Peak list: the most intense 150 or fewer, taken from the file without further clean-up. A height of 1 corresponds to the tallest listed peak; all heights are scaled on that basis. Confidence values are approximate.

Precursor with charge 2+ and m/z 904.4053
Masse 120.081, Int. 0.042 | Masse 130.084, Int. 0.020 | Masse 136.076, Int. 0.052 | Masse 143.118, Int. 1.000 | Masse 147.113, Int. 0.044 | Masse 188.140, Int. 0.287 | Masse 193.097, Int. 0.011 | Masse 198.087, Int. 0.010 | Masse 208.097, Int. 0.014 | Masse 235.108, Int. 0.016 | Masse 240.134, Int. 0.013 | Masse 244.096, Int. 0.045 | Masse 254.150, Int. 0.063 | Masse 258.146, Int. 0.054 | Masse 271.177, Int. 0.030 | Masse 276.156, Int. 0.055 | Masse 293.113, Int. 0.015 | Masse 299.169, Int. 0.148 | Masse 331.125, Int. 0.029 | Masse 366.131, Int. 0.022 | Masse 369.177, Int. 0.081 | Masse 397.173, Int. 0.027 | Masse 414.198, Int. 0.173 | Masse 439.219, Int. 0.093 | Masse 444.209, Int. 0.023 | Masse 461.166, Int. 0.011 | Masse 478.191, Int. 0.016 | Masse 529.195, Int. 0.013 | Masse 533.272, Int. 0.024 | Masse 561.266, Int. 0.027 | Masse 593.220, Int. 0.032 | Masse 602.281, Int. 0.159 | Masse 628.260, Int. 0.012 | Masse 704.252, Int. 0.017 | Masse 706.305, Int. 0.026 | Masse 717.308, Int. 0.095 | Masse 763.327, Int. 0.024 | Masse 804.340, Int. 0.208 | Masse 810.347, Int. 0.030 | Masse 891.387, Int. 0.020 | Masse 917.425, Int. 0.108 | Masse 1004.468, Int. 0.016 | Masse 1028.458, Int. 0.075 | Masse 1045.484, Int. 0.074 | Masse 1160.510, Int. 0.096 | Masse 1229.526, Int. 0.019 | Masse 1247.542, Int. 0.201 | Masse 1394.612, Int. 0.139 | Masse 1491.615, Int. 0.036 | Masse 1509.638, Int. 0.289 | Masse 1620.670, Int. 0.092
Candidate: [+57.0215]-LQDFSDQLSDYYEK
Match confidence: 60%
Also possible: none
Fragment annotation:
- a1, 143.118
- y12, 1509.638
- y6, 804.340
- y10, 1247.542
- b3, 414.198
- y4, 602.281
- b2, 299.169
- y11, 1394.612
- y7, 917.425
- y9, 1160.510
- y5, 717.308
- y3, 439.219
- y13-NH3, 1620.670
- y8-NH3, 1028.458
- y8, 1045.484
- y2, 276.156
- y2-H2O, 258.146
- Y immonium, 136.076
- y1, 147.113
- F immonium, 120.081
- y12-H2O, 1491.615
- y13-H2O 2+, 810.347
- a2, 271.177
- internal-SDQ, 331.125
- b4, 561.266
- b3-NH3, 397.173
- a4, 533.272
- b6, 763.327
- internal-SDQL, 444.209
- internal-SDY, 366.131
- b7, 891.387
- y1-NH3, 130.084
- y10-H2O, 1229.526
- internal-QDFS, 478.191
- b8, 1004.468
- internal-FS, 235.108
- internal-YE, 293.113
- internal-SDYY, 529.195

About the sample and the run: Species of origin: Homo sapiens. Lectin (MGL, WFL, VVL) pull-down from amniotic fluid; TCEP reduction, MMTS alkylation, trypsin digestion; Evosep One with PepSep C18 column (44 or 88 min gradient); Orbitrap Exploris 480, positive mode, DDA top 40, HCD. Experimental condition: material: amniotic fluid. Digestion of the proteins employed trypsin. Tandem mass spectra were obtained on Orbitrap Exploris 480.